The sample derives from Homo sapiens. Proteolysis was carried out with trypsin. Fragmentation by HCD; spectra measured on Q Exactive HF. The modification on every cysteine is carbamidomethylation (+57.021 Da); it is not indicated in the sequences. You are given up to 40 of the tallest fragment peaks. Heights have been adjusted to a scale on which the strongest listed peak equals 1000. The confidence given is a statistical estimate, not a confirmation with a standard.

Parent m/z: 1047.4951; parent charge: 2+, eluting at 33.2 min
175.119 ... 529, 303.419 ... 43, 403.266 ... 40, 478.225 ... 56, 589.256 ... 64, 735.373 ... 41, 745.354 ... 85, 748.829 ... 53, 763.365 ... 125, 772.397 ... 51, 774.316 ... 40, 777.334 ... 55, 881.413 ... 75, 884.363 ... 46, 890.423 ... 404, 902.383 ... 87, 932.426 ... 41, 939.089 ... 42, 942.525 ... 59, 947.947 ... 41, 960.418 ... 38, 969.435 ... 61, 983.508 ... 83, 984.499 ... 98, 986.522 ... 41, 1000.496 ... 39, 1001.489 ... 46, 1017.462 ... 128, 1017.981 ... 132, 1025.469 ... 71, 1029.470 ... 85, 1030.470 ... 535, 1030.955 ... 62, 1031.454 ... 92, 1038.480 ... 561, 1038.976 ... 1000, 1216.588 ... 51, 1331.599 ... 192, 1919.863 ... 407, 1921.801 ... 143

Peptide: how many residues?
The peptide is 18 residues long.

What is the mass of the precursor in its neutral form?
(m/z − 1.00728) × 2 = 2092.976 Da.

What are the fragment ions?
175.119: y(1); 478.225: y(4); 763.365: y(6); 748.829: y(12)²⁺; 777.334: y(13)²⁺; 890.423: y(15)²⁺; 947.947: y(16)²⁺; 735.373: b(7); 1000.496: b(9); 1216.588: b(11); 1331.599: b(12); 1919.863: b(17); 960.418: b(17)²⁺; 589.256: y(5)-H2O; 745.354: y(6)-H2O; 881.413: y(15)-H2O²⁺; 1038.480: parent-H2O²⁺; 1038.976: parent-NH3²⁺

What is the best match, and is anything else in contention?
AQDIIGHHQSEDRETSDR, probability 0.90

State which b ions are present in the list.
b7, b9, b11, b12 and b17.

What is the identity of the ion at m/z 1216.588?
That's b(11) at m/z 1216.588, in other words the first 11 residues (AQDIIGHHQSE), charge 1+.

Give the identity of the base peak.
The peak at m/z 1038.976 comes from parent-NH3²⁺, that is, the whole peptide after loss of ammonia.